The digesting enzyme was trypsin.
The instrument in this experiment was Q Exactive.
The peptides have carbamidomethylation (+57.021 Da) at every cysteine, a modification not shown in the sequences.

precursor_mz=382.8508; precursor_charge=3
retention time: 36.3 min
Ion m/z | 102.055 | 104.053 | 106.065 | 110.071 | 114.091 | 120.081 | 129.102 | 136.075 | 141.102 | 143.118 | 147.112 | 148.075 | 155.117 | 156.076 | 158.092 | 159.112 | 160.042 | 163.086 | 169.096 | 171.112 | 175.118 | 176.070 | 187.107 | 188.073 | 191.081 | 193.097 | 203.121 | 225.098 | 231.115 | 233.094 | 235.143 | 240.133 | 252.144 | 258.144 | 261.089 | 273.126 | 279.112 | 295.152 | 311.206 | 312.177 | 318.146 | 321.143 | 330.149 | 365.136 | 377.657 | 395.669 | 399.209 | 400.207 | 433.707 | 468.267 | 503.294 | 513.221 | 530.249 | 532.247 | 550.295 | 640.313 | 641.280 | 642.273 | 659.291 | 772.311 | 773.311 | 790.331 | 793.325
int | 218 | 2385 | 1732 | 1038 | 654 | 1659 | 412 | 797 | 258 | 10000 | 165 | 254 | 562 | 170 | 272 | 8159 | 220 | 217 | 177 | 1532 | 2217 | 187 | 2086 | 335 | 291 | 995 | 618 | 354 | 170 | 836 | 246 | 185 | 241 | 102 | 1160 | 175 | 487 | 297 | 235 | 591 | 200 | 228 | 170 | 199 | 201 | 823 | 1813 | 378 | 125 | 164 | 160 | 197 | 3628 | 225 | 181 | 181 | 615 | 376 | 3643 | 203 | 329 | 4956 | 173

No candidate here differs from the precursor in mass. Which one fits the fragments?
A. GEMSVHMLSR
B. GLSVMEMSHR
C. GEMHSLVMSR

B, i.e. GLSVMEMSHR.

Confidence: secure
Peaks accounted for: 175.12 -> y(1)+, 312.18 -> y(2)+, 399.21 -> y(3)+, 530.25 -> y(4)+, 659.29 -> y(5)+, 330.15 -> y(5)++, 790.33 -> y(6)+, 395.67 -> y(6)++, 171.11 -> b(2)+, 258.14 -> b(3)+, 158.09 -> y(1)-NH3+, 295.15 -> y(2)-NH3+, 513.22 -> y(4)-NH3+, 641.28 -> y(5)-H2O+, 321.14 -> y(5)-H2O++, 773.31 -> y(6)-NH3+, 240.13 -> b(3)-H2O+, 143.12 -> a(2)+, 159.11 -> int(SV-CO), 169.10 -> int(SV-H2O), 187.11 -> int(SV), 203.12 -> int(VM-CO), 225.10 -> int(SH), 231.12 -> int(VM), 233.09 -> int(ME-CO), 261.09 -> int(ME), 318.15 -> int(SVM), 102.06 -> Imm-E, 104.05 -> Imm-M, 110.07 -> Imm-H